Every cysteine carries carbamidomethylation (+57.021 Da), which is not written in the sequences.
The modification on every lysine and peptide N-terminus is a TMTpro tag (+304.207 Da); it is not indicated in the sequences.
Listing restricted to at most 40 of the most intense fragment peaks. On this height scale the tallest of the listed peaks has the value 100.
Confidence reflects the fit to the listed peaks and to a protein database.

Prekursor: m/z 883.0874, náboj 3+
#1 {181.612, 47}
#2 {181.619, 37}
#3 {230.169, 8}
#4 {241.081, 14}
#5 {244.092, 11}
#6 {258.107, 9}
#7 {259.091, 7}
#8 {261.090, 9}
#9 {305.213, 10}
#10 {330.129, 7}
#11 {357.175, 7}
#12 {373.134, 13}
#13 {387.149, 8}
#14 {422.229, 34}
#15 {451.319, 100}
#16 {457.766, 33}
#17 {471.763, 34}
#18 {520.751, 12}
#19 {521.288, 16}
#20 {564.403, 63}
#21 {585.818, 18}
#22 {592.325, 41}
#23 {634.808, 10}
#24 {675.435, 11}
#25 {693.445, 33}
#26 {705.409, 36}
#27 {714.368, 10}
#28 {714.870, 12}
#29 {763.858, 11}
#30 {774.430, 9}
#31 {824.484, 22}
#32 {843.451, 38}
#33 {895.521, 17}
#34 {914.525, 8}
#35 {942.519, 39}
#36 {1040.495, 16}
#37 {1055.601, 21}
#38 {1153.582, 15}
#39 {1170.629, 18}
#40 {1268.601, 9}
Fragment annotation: y1 = 451.32, y2 = 564.40, b3 = 592.33, b4 = 705.41, y3 = 693.45, y4 = 824.48, y5 = 895.52, b7-H3PO4 = 1040.50, b2 = 521.29, b8-H3PO4 = 1153.58, int EE-H2O = 241.08, int DQE = 373.13, int DQ = 244.09, y3-H2O = 675.44, whole tag = 305.21, int ME = 261.09, b5-H3PO4 = 774.43, int QE = 258.11, b9-H3PO4 = 1268.60, int QEE = 387.15, int EEA = 330.13, int EE = 259.09, int LDQ = 357.18
Candidates:
  SEALS[Phospho]S[Phospho]VLDQEEAMEIK (0.99)
Calculated mass: 2646.2398 Da | Error: +0.2 ppm | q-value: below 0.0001 | From protein: TP53-binding protein 1 (TP53BP1, Q12888) | Location: 635-651 | Protein's organism: Homo sapiens | Precursor neutral mass: 2646.240 Da

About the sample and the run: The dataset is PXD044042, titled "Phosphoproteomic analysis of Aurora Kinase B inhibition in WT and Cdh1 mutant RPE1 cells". The biological material was derived from Homo sapiens. The sample: strain: RPE1; material: cells; tmt mix: wild type and Cdh1 mutant, barasertib and untreated. The proteins had been digested by trypsin. Acquisition details: instrument Orbitrap Eclipse, fragmentation HCD.